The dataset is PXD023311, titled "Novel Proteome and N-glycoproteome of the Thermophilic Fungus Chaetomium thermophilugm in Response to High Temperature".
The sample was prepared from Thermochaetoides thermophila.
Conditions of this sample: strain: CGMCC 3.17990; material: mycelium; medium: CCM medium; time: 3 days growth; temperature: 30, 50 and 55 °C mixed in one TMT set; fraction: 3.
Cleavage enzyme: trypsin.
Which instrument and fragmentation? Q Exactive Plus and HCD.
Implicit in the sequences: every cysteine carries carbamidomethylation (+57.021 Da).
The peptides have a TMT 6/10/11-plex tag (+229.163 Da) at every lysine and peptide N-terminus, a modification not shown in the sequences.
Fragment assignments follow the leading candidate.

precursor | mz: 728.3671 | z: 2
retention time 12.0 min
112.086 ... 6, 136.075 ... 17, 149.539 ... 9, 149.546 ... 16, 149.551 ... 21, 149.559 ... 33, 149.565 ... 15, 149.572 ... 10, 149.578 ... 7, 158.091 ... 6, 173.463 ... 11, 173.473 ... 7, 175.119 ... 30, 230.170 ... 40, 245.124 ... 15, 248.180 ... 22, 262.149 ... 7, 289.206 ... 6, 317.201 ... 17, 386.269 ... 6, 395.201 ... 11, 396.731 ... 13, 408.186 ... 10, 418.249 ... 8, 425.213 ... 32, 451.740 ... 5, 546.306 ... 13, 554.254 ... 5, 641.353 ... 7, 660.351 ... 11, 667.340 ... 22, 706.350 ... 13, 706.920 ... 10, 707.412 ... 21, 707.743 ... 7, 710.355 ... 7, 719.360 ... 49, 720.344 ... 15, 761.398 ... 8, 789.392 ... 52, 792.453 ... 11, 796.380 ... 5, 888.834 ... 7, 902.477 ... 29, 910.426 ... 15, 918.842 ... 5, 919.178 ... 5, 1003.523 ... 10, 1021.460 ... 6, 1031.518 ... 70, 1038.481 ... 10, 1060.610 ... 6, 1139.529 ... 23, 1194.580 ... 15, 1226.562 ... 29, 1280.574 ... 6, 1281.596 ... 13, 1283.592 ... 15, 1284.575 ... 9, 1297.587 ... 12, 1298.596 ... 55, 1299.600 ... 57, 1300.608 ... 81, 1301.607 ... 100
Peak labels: 1031.518 = b7; 789.392 = b5; 719.360 = precursor-H2O(2+); 230.170 = cleaved tag; 425.213 = y3; 175.119 = y1; 902.477 = b6; 1139.529 = y9; 667.340 = y5; 136.075 = imm. Y; 317.201 = b1; 245.124 = y2-NH3; 910.426 = y7; 1194.580 = b8; 546.306 = b3; 660.351 = b4; 1003.523 = a7; 1038.481 = y8; 408.186 = y3-NH3; 761.398 = a5; 418.249 = b2; 262.149 = y2; 289.206 = a1; 158.091 = y1-NH3; 112.086 = imm. R-NH3; 1021.460 = y8-NH3; 554.254 = y4; 796.380 = y6
Match: STQNELEYSR, 99%
Mass error: -0.5 ppm | Intensity explained: 44% | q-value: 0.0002 | Protein: Chromo domain-containing protein (CTHT_0028380, G0S7J6) | Neutral mass: 1454.720 Da